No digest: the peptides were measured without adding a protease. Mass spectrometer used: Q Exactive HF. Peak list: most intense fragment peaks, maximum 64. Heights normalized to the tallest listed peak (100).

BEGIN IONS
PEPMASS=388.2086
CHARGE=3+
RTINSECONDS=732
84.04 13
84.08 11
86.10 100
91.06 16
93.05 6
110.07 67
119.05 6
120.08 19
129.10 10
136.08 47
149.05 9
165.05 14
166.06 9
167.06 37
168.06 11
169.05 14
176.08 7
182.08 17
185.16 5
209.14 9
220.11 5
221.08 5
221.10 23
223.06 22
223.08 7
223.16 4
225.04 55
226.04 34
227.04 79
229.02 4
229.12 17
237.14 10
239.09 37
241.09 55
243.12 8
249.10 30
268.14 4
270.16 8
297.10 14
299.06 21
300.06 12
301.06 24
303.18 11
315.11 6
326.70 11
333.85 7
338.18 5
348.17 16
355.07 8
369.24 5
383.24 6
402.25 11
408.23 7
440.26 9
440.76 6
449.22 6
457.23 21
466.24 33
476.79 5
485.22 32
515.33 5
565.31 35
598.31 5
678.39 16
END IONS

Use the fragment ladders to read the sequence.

Since the precursor at m/z 388.2086 has charge 3+, its neutral mass is 1161.604 Da.

Starting from water plus a proton (19.018), the y series reads from the C-terminus:
y1 182.08: +163.06 = Y
y2 338.18: +156.10 = R
y3 466.24: +128.06 = Q
y4 565.31: +99.07 = V
y5 678.39: +113.08 = L/I
Mass difference, last y ion to MH+: 484.22 = a gap of unknown composition

b ions: N-terminus first, starting mass one proton (1.007):
b2 249.10: +248.09 = a gap consistent with M(+15.99) + T
b3 348.17: +99.07 = V
b4 485.22: +137.05 = H
b5 598.31: +113.09 = L/I

Together the steps give <248.09>VHLVQRY, with each open stretch written as its mass. I and L are not distinguished.

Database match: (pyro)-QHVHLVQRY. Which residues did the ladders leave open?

248.09 = (pyro)-QH (calculated 248.091)
Whole peptide: calculated 1161.604 Da, measured 1161.604.

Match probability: 0.99
Assignments:
84.04 → a1+
86.10 → imm. L/I
110.07 → imm. H
136.08 → imm. Y
182.08 → y1+
221.10 → a2+
243.12 → b4++
249.10 → b2+
338.18 → y2+
348.17 → b3+
408.23 → y6++
449.22 → y3-NH3+
457.23 → a4+
466.24 → y3+
485.22 → b4+
565.31 → y4+
598.31 → b5+
678.39 → y5+